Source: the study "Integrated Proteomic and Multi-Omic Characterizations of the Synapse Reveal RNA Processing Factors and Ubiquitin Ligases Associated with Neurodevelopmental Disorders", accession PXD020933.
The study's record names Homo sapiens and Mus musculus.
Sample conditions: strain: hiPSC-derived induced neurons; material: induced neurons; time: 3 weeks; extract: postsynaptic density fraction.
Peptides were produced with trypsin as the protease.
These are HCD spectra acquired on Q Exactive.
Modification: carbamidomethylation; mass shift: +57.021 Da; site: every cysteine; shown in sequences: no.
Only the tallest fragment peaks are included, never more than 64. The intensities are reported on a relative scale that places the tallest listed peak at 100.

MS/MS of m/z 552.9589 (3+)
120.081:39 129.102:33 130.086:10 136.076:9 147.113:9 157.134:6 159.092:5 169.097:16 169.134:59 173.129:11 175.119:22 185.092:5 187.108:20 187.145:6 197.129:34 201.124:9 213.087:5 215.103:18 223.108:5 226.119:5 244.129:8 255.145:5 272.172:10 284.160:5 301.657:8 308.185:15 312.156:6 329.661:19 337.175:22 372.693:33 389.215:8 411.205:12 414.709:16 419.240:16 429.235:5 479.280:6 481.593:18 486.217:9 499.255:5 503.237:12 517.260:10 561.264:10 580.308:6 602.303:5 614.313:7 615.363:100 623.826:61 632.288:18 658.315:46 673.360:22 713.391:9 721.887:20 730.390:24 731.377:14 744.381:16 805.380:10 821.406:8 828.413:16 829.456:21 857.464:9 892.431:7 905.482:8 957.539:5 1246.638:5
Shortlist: {"VDPVSSDKVDPVFPR": "secure"}
PTMs: none
Matched intensity: 59%
Bonds covered: 11 of 14
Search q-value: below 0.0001
Protein's organism: Homo sapiens
Precursor neutral mass: 1655.855 Da
Residues the ladder does not order: V1-D2, S6-D7, P11-V12
Interpreted peaks: 175.119 is y1, 272.172 is y2, 419.240 is y3, 615.363 is y5, 308.185 is y5²⁺, 730.390 is y6, 829.456 is y7, 479.280 is y8²⁺, 580.308 is y10²⁺, 1246.638 is y11, 623.826 is y11²⁺, 673.360 is y12²⁺, 721.887 is y13²⁺, 481.593 is y13³⁺, 215.103 is b2, 312.156 is b3, 828.413 is b8, 414.709 is b8²⁺, 255.145 is y2-NH3, 187.108 is a2, 284.160 is a3, 169.134 is PV-CO internal, 185.092 is DP-CO internal, 197.129 is PV internal, 213.087 is DP internal, 244.129 is DK internal, 486.217 is PVSSD internal, 614.313 is PVSSDK internal, 120.081 is immonium F